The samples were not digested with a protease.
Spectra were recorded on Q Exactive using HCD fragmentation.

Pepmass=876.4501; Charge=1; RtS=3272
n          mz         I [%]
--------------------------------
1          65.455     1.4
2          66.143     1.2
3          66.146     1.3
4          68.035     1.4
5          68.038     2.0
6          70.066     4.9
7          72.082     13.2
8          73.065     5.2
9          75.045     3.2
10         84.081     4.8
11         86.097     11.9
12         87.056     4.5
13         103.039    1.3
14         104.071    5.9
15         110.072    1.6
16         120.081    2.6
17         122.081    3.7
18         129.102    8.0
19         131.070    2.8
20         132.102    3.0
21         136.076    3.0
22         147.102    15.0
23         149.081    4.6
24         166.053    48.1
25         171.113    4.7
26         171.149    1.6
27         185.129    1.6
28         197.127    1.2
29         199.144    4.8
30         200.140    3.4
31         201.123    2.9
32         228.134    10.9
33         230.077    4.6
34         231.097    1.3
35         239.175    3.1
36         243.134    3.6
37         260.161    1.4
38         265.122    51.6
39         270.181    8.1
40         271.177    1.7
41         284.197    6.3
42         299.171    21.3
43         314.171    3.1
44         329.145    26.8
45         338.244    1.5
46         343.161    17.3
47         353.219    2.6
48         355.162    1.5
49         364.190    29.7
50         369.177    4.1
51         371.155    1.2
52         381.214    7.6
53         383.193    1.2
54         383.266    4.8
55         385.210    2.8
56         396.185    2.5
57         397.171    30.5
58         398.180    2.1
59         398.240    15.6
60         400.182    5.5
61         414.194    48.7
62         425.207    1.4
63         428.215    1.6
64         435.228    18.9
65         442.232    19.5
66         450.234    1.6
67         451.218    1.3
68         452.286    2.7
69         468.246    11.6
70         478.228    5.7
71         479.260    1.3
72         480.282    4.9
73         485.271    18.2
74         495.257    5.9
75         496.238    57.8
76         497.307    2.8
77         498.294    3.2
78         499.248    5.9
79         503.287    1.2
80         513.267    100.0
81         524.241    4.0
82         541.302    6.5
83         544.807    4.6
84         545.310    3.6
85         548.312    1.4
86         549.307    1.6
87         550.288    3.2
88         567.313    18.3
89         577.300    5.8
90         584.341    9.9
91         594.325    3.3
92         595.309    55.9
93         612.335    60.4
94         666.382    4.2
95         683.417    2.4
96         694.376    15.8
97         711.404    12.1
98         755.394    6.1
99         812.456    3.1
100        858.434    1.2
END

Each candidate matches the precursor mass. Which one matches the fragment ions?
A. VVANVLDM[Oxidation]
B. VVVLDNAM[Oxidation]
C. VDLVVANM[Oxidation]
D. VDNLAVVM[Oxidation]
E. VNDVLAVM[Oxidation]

D: VDNLAVVM[Oxidation].

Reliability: 99%
Labelled peaks:
- y1, 166.053
- y2, 265.122
- y3, 364.190
- y4, 435.228
- y5, 548.312
- b3, 329.145
- b4, 442.232
- b5, 513.267
- b6, 612.335
- b7, 711.404
- y2-CH4SO, 201.123
- b4-NH3, 425.207
- b5-H2O, 495.257
- b5-NH3, 496.238
- b6-H2O, 594.325
- b6-NH3, 595.309
- b7-NH3, 694.376
- a5, 485.271
- a6, 584.341
- parent-CH4SO, 812.456
- parent-H2O, 858.434
- internal AV, 171.113
- internal VV-CO, 171.149
- internal LA, 185.129
- internal VV, 199.144
- internal NL-CO, 200.140
- internal NL, 228.134
- internal DN, 230.077
- internal AVV, 270.181
- internal LAV, 284.197
- internal NLA, 299.171
- internal DNL, 343.161
- internal LAVV, 383.266
- internal NLAV, 398.240
- V immonium, 72.082
- L/I immonium, 86.097
- N immonium, 87.056